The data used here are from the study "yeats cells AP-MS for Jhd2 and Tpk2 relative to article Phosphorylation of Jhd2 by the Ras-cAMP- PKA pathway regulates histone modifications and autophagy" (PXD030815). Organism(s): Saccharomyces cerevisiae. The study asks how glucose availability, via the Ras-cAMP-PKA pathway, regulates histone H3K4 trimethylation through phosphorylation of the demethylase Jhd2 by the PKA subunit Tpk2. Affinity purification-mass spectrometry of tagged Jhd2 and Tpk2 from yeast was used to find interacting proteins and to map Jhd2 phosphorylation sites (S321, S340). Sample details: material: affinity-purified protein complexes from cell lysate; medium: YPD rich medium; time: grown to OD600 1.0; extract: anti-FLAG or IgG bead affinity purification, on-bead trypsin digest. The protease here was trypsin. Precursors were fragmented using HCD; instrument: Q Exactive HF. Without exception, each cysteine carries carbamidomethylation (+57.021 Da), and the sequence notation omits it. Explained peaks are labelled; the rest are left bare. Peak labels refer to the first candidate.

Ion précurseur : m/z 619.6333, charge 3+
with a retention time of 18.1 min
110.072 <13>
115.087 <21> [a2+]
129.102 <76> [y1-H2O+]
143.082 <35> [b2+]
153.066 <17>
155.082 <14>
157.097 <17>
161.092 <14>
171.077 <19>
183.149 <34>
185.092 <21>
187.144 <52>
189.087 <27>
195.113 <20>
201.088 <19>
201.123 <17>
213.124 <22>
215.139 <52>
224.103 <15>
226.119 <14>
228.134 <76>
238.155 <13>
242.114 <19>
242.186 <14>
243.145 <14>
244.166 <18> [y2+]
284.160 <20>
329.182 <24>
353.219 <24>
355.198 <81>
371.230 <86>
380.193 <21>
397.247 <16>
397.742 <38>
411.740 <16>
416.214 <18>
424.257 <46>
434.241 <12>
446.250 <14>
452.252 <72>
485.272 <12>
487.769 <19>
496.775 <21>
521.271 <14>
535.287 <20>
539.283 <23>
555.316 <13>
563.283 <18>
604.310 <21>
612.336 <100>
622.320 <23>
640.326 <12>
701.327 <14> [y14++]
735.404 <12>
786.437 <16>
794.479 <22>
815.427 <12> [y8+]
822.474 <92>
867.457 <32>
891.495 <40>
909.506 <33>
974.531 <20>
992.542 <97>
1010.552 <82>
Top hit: AAAEIAEDAAEAEDAGKPK
Estimated probability: 0.60
Lower-ranked matches: other (0.40)